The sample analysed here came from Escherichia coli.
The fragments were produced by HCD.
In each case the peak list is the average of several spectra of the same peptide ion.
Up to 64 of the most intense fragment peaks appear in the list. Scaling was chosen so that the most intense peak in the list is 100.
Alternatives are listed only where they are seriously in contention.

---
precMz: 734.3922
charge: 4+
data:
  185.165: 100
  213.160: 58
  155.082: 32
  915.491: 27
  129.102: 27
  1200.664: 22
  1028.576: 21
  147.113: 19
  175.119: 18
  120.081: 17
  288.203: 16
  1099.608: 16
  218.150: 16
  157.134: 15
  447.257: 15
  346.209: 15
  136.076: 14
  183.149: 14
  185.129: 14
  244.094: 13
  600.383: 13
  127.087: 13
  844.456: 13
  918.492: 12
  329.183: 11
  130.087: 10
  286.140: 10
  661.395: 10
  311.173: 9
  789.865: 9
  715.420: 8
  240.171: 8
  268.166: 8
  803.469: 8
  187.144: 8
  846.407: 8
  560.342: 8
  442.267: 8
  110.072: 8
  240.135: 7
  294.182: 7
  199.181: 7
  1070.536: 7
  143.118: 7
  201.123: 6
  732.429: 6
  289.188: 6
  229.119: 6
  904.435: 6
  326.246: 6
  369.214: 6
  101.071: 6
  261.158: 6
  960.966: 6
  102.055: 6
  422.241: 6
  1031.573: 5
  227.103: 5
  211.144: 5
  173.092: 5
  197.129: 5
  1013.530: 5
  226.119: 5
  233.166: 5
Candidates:
1) LVLADGLIDASAQKPEM(+15.99)IIDAATLTGAAK + a sodium ion in place of a proton (+21.982 Da) (site open) (strong)
Protein match: Peptidase B (pepB, P37095)
Taxon: Escherichia coli
Marked peaks: 101.071 = immonium Q; 129.102 = y(1)-H2O; 130.087 = y(1)-NH3; 147.113 = y(1); 155.082 = int. AT-H2O; 157.134 = int. LA-CO; 173.092 = int. AT; 185.129 = int. LA; 185.165 = a(2); 201.123 = y(2)-NH3; 213.160 = b(2); 218.150 = y(2); 229.119 = int. ID; 244.094 = int. ADG; 286.140 = int. DGL; 289.188 = y(3); 326.246 = b(3); 329.183 = y(4)-NH3; 346.209 = y(4); 447.257 = y(5); 560.342 = y(6); 661.395 = y(7); 732.429 = y(8); 803.469 = y(9); 918.492 = y(10); 1031.573 = y(11); 1070.536 = y(21)++